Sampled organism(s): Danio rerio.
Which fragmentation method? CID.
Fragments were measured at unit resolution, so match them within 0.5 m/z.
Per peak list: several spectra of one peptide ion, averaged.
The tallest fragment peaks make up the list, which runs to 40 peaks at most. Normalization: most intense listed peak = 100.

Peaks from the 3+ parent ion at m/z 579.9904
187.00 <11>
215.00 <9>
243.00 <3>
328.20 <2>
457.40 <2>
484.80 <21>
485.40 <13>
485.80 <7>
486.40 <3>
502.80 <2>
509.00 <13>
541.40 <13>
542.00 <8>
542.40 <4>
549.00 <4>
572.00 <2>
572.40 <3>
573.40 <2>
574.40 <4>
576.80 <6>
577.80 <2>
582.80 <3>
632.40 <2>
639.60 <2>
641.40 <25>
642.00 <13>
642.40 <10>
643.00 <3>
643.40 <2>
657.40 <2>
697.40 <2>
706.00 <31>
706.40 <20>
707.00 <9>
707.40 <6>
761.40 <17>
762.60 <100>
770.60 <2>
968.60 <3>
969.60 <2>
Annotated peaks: y6+ 641.40; y9+ 968.60; y9++ 484.80; y10++ 541.40; y11++ 576.80; y13++ 706.00; y14++ 762.60; y14+++ 509.00; b2+ 215.00; b3+ 328.20; b4+ 457.40; b6+ 657.40; b7+ 770.60; a2+ 187.00
Candidate: TIIEEAIPMVSGPKPR 90%
Modifications: none
Molecular formula: C77H132N20O23S
Residues the ladder does not order: T1-I2, P8-V10, S11-R16